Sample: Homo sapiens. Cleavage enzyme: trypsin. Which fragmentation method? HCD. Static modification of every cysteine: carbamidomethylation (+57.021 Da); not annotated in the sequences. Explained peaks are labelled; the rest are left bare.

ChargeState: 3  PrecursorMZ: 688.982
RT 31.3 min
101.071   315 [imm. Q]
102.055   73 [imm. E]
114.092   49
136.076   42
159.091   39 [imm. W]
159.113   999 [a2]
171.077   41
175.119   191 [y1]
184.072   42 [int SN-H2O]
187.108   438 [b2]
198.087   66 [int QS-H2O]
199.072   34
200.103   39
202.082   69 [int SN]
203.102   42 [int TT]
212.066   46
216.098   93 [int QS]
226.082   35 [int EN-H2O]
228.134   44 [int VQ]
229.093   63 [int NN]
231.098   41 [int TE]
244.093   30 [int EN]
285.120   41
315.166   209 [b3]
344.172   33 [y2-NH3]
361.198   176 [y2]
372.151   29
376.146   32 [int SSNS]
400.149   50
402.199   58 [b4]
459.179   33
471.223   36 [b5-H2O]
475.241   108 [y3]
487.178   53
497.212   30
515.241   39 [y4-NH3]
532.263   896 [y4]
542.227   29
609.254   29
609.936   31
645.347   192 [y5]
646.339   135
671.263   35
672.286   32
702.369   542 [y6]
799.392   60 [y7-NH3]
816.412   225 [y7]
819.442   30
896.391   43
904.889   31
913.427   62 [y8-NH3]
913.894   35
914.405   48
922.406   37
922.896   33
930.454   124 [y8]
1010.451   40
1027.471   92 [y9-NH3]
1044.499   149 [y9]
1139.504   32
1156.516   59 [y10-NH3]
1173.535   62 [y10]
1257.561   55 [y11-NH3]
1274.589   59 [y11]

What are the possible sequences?
SVQSSNSTTENNNGLGNWR - 0.99